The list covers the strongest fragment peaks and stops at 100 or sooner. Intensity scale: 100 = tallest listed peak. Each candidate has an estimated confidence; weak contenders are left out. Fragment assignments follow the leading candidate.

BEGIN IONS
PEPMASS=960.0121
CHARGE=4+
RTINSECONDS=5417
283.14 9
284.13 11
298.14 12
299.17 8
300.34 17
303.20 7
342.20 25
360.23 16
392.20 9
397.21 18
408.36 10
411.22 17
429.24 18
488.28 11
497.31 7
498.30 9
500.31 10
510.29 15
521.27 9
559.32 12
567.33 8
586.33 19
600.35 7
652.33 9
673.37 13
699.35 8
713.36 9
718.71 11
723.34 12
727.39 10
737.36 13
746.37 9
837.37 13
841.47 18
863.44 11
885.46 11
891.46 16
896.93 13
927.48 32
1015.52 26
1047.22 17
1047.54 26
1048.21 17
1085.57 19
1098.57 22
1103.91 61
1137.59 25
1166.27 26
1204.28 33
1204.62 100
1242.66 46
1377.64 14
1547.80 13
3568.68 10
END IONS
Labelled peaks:
| m/z | ion |
|---|---|
| 303.20 | y_3 +VGK |
| 360.23 | y_4 +G |
| 488.28 | y_5 +Q |
| 559.32 | y_6 +A |
| 1015.52 | y_10 |
| 1242.66 | y_12 +NI |
| 1047.22 | y_29^3 |
| 1103.91 | y_31^3 +GI |
| 1204.28 | y_34^3 +DSV |
| 342.20 | b_3 +ILD |
| 429.24 | b_4 +S |
| 927.48 | b_17^2 |
| 411.22 | b_4-18 |
| 510.29 | b_5-18 |
| 1204.62 | y_34^3 M+1 |
Proposed peptide: ILDSVGIEADDDRLNKVISELNGKNIEDVIAQGVGK (90%)
PTMs: none; Calculated mass: 3836.0167 Da; Error: +0.7 ppm; Source protein: Large ribosomal subunit protein P2 (Rplp2, P99027); Protein positions: 26-61; Taxon: Mus musculus

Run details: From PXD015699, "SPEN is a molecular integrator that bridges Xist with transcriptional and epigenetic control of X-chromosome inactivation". Species: Mus musculus. The sample: material: nuclear extract; extract: GFP-trap immunoprecipitate. Proteins were digested with trypsin. Mass spectrometer Q Exactive HF-X, fragmentation HCD.